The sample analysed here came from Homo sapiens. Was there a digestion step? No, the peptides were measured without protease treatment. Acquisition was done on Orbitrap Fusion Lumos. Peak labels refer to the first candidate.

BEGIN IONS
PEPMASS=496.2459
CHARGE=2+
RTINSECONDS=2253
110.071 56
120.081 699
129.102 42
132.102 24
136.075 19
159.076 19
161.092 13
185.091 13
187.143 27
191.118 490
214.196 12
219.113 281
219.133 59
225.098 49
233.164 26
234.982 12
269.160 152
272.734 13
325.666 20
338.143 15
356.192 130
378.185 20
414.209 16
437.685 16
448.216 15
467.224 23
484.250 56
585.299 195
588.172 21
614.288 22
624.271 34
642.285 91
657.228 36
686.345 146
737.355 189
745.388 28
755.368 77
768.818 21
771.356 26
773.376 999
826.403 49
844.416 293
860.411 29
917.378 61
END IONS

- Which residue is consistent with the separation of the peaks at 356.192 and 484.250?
  The gap comes to 128.058. The residue that fits is glutamine (Q), residue mass 128.059.

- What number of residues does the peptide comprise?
  9 residues long.

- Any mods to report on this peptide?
  No reportable modification.

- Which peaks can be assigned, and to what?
  132.102	y1
269.160	y2
356.192	y3
484.250	y4
585.299	y5
686.345	y6
773.376	y7
844.416	y8
219.113	b2
467.224	y4-NH3
755.368	y7-H2O
378.185	y7-H2O^2+
826.403	y8-H2O
191.118	a2
159.076	AS internal
225.098	SH internal
110.071	imm(H)
120.081	imm(F)

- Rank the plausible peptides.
  FASTTQSHL
Reliability: 0.99
Next best: nothing close

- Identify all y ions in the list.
  y1, y2, y3, y4, y5, y6, y7 and y8.